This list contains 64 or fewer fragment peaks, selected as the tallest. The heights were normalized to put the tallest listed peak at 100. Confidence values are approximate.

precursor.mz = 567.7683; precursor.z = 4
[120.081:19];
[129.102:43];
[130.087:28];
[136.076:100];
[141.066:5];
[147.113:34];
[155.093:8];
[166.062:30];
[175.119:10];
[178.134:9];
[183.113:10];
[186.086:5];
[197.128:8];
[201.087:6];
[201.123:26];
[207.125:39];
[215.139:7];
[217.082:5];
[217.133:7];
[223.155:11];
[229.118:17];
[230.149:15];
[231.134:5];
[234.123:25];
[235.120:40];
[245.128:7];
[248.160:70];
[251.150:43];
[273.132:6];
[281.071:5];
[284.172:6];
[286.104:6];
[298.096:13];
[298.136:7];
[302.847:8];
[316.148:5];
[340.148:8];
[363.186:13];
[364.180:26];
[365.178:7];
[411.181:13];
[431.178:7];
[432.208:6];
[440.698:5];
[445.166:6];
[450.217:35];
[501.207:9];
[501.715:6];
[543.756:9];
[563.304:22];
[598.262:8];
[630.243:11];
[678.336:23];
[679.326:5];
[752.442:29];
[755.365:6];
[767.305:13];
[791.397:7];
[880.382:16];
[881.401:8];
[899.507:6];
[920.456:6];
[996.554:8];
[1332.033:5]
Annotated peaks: 136.076 is Imm-Y | 248.160 is y2 | 251.150 is b2 | 129.102 is y1-H2O | 235.120 is int PH | 207.125 is int PH-CO | 450.217 is y4 | 147.113 is y1 | 130.087 is y1-NH3 | 201.123 is int IS | 678.336 is y6 | 563.304 is y5 | 120.081 is Imm-F | 229.118 is int ID | 880.382 is b7 | 230.149 is y2-H2O | 363.186 is y3 | 411.181 is b3 | 298.096 is int HC(cam) | 223.155 is a2 | 183.113 is int IS-H2O | 501.207 is int HYAE | 598.262 is int PHYAE | 431.178 is int DISD | 432.208 is y4-H2O | 445.166 is int HC(cam)F | 920.456 is y8 | 201.087 is int AE | 440.698 is b7^2 | 217.082 is int DT | 186.086 is int GQ | 316.148 is int DIS | 231.134 is y2-NH3
Peptide: IHC(cam)FHGQPHYAEIDISDTK
Confidence in the match: 0.99
Modified residues: carbamidomethylation on C3; Formula: C100H146N28O31S; Calculated monoisotopic mass: 2267.0430 Da; Precursor error: +0.5 ppm; Intensity explained: 69%; Cleavages seen: 10 of 18; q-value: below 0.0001; Protein match: Glycosyltransferase (PMI3114, B4F0S7); Location: 177-195; Species: Proteus mirabilis; Precursor neutral mass: 2267.044 Da; Residues the ladder does not order: I1-H2, F4-Q7, P8-A11, E12-I13

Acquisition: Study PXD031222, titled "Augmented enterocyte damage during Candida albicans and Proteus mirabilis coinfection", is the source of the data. Organisms in this study: Candida albicans and Proteus mirabilis HI4320. Conditions of this sample: strain: HI4320; medium: KBM cell culture medium; treatment: none (unconditioned medium); time: 5 h. Protein cleavage by trypsin. For these measurements the instrument was Q Exactive HF.